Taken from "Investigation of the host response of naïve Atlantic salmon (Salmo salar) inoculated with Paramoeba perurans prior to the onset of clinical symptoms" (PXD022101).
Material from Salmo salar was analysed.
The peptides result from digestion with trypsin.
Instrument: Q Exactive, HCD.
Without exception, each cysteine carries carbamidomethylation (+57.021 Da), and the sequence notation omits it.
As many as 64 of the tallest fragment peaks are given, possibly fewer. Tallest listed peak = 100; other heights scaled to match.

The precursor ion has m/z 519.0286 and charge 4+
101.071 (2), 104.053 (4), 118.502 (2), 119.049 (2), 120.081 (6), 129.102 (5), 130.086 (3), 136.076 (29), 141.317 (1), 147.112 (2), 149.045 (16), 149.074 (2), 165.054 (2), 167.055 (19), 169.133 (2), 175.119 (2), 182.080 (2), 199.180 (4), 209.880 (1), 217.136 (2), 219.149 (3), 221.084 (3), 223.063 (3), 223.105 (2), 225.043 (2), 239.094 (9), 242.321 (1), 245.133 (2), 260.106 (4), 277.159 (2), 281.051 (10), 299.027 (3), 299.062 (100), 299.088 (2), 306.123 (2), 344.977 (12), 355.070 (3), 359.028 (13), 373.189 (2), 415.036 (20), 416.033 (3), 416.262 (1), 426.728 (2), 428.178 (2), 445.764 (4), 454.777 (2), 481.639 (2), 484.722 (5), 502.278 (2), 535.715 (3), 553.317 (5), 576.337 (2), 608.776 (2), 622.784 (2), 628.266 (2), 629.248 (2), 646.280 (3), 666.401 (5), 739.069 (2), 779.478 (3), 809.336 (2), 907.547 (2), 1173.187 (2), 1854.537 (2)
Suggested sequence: KDSNNSYLIMQILHLQR
ID confidence: high, 99%
Mods: none | Chemical formula: C90H149N27O27S | Error: +0.8 ppm | Matched intensity: 20% | Backbone bonds with an ion: 10 of 16 | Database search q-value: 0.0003 | Protein match: Leucine-rich repeat-containing protein DDB_G0290503 isoform X1 (LOC106569441, A0ABM3CUI0) | Precursor neutral mass: 2072.085 Da
Ions assigned: 101.071 is imm(Q) | 104.053 is imm(M) | 136.076 is imm(Y) | 175.119 is y_1 | 223.105 is b_4²⁺ | 277.159 is y_4²⁺ | 416.262 is y_3 | 428.178 is b_4-NH3 | 445.764 is y_7-NH3²⁺ | 553.317 is y_4 | 576.337 is y_9²⁺ | 628.266 is b_6-H2O | 629.248 is b_6-NH3 | 646.280 is b_6 | 666.401 is y_5 | 779.478 is y_6 | 809.336 is b_7 | 907.547 is y_7